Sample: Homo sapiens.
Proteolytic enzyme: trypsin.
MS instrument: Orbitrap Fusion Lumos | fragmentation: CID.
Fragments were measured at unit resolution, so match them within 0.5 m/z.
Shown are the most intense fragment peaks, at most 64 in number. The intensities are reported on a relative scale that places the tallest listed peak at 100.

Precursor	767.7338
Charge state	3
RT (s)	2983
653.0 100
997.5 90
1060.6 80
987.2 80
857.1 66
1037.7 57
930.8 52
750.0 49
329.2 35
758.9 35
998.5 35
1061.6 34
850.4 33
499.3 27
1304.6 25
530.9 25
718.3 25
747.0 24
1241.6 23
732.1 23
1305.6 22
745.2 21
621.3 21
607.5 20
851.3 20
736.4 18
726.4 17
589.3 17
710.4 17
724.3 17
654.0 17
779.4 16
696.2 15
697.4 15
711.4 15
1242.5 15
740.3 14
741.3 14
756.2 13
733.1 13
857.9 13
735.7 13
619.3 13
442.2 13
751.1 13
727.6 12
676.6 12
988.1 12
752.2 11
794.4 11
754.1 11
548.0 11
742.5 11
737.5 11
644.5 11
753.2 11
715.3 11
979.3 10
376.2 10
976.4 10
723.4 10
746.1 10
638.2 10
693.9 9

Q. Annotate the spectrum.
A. 329.2 [y3]; 442.2 [y4]; 530.9 [y9²⁺]; 589.3 [y5]; 621.3 [b8²⁺]; 653.0 [y11²⁺]; 718.3 [y6-H2O]; 726.4 [y12²⁺ or b10²⁺]; 736.4 [y6]; 737.5 [y6 isotope]; 779.4 [b4]; 850.4 [y7 or b5]; 857.1 [b12²⁺]; 930.8 [b13²⁺]; 987.2 [b14²⁺]; 997.5 [b6]; 998.5 [b6 isotope]; 1060.6 [y9]; 1061.6 [y9 isotope]; 1241.6 [b8]; 1242.5 [b8 isotope]; 1304.6 [y11]; 1305.6 [y11 isotope]

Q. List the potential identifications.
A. (+229.16)-WYAEAM(+15.99)PFPLNFFLPGR
Estimated confidence: confident
Other possibilities: none

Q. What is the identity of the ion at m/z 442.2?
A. The m/z 442.2 peak is y4, meaning the last 4 residues (LPGR), charge 1+.

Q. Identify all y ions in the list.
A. y3, y4, y5, y6, y9 and y11.